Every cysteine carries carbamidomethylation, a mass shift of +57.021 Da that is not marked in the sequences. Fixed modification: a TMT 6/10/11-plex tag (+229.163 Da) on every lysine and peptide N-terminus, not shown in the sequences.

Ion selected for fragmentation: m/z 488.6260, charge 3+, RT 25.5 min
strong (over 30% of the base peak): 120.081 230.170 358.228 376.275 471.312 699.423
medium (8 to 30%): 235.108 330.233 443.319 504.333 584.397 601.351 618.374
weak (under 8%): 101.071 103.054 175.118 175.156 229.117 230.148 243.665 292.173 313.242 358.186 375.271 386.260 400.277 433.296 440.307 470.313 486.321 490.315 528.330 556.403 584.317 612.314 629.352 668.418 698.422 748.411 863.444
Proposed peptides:
* QLLDFNQK: 99%
Molecular formula: C61[13C]8H112N14[15N]2O18; Error: +0.8 ppm; Intensity explained: 81%; Bond coverage: 7 of 7; Order taken from the database: none
Fragment ions: {"376.275": "y1", "504.333": "y2", "618.374": "y3", "358.228": "b1", "471.312": "b2", "584.397": "b3", "699.423": "b4", "486.321": "y2-H2O", "601.351": "y3-NH3", "748.411": "y4-NH3", "863.444": "y5-NH3", "330.233": "a1", "443.319": "a2", "556.403": "a3", "229.117": "LD internal", "101.071": "Q immonium", "120.081": "F immonium", "230.170": "whole tag"}

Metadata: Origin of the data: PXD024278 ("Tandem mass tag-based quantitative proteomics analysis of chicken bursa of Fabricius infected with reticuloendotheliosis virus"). The sample analysed here came from Gallus gallus. Protease: trypsin. The instrument was Q Exactive Plus, and the fragmentation method was HCD.